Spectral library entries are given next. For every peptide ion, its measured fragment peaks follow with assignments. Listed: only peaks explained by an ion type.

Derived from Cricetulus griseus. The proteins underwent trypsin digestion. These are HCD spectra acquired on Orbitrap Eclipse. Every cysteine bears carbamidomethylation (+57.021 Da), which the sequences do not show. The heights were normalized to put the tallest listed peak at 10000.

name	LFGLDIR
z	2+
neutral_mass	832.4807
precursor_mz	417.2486
120.081 5298 (Imm-F)
158.093 157 (y1-NH3)
171.113 111 (internal GL)
175.119 1017 (y1)
201.124 207 (internal LD-CO)
205.098 201 (internal FG)
229.119 160 (internal LD)
233.165 5762 (a2)
261.160 858 (b2)
271.177 413 (y2-NH3)
286.140 418 (internal GLD)
288.204 9199 (y2)
318.182 444 (b3)
360.707 184 (y6(2+))
386.204 226 (y3-NH3)
399.225 103 (internal GLDI)
403.231 620 (y3)
433.209 256 (internal FGLD)
516.315 476 (y4)
556.310 252 (y5-NH3)
573.336 10000 (y5)
703.380 106 (y6-NH3)
720.405 4553 (y6)
Reliability: confident, 99%

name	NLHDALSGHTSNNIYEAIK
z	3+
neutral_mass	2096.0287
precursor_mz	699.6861
200.139 6860 (a2)
228.134 1839 (b2)
260.197 2635 (y2)
300.156 1706 (internal DAL)
331.234 1781 (y3)
347.183 1994 (b3-H2O)
365.193 2771 (b3)
623.341 2227 (y5)
623.975 10000 (y17(3+))
681.313 3252 (b13(2+))
681.815 3661 (b13(2+) M+1)
693.677 4531 (precursor-H2O(3+))
694.012 8061 (precursor-NH3(3+))
717.355 1702 (y13(2+))
737.856 3219 (b14(2+))
790.384 1786 (b8-H2O)
808.388 2445 (b8)
809.414 6994 (y15(2+))
857.923 1888 (y16-H2O(2+))
858.426 2678 (y16-H2O(2+) M+1)
866.929 5663 (y16(2+))
883.907 2516 (b16(2+))
919.429 2811 (b17(2+))
935.454 7157 (y17(2+))
964.504 1782 (y8)
1051.542 5942 (y9)
1152.587 4872 (y10)
Reliability: confident, 99%

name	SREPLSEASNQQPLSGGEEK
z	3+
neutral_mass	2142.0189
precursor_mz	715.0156
183.149 440 (internal PL-CO)
202.082 275 (internal SN)
211.144 268 (internal PL)
217.082 200 (internal SE)
243.109 390 (internal NQ)
257.125 315 (internal QQ)
258.145 201 (y2-H2O)
276.155 366 (y2)
330.141 286 (internal SNQ)
373.184 492 (b3)
391.196 287 (b7-H2O(2+))
400.202 241 (b7(2+))
408.709 1445 (y8(2+))
435.720 497 (b8(2+))
462.220 238 (y4)
463.733 359 (y9-H2O(2+))
470.233 331 (b4)
479.236 248 (b9(2+))
519.243 1078 (y5)
527.253 306 (b10-H2O(2+))
536.259 325 (b10(2+))
541.263 366 (internal PLSGGE)
555.326 211 (a5)
583.321 1311 (b5)
591.282 270 (b11-H2O(2+))
591.776 465 (b11-NH3(2+))
600.288 1377 (b11(2+))
606.274 2286 (y6)
652.342 211 (b6-H2O)
655.805 776 (b12-NH3(2+))
664.317 832 (b12(2+))
670.354 583 (b6)
709.340 344 (precursor-NH3(3+))
719.358 706 (y7)
798.400 371 (y8-H2O)
799.396 2174 (b7)
816.411 10000 (y8)
842.437 301 (a8)
870.433 2135 (b8)
926.458 316 (y9-H2O)
927.445 1285 (y9-NH3)
929.464 279 (a9)
939.454 587 (b9-H2O)
944.470 855 (y9)
957.465 1381 (b9)
1055.502 520 (y10-NH3)
1071.509 1260 (b10)
1171.571 274 (a11)
1186.574 253 (y11)
1199.566 900 (b11)
1273.605 191 (y12)
1299.630 267 (a12)
1310.600 231 (b12-NH3)
1327.625 952 (b12)
Reliability: confident, 99%